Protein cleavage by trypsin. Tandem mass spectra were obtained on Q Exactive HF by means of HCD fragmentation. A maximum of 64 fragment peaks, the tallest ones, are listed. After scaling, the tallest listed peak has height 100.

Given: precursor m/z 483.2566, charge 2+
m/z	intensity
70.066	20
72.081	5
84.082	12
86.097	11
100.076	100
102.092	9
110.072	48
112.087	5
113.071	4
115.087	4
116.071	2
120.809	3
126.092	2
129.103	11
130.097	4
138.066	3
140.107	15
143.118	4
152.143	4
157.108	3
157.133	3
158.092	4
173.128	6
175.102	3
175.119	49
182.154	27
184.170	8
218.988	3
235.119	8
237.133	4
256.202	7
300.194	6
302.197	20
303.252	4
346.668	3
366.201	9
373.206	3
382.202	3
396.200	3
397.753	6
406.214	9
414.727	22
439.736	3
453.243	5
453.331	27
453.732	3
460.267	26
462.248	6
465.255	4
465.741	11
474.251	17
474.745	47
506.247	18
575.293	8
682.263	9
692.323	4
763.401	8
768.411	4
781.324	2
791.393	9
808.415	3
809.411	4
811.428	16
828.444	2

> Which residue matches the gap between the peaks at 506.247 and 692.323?
Taking the difference yields 186.076, in agreement with tryptophan (W), residue mass 186.079.

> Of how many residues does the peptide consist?
It has 7 residues.

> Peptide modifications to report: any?
No, none.

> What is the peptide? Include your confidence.
1) HPRDWVR	confident, 99%

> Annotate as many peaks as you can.
imm P = 70.066; imm V = 72.081; imm H = 110.072; imm R-NH3 = 112.087; y1-H2O = 157.108; y1-NH3 = 158.092; y1 = 175.119; b2 = 235.119; b5²⁺ = 346.668; y5²⁺ = 366.201; b3-H2O = 373.206; b6²⁺ = 396.200; y6-NH3²⁺ = 406.214; y6²⁺ = 414.727; y3 = 460.267; precursor-H2O²⁺ = 474.251; precursor-NH3²⁺ = 474.745; b4 = 506.247; y4 = 575.293; b5 = 692.323; a6 = 763.401; b6 = 791.393; y6-NH3 = 811.428; y6 = 828.444

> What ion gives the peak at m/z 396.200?
The m/z 396.200 peak is b6²⁺, meaning the first 6 residues (HPRDWV), charge 2+.

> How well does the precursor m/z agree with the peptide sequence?
Calc. m/z 483.2568, error -0.5 ppm.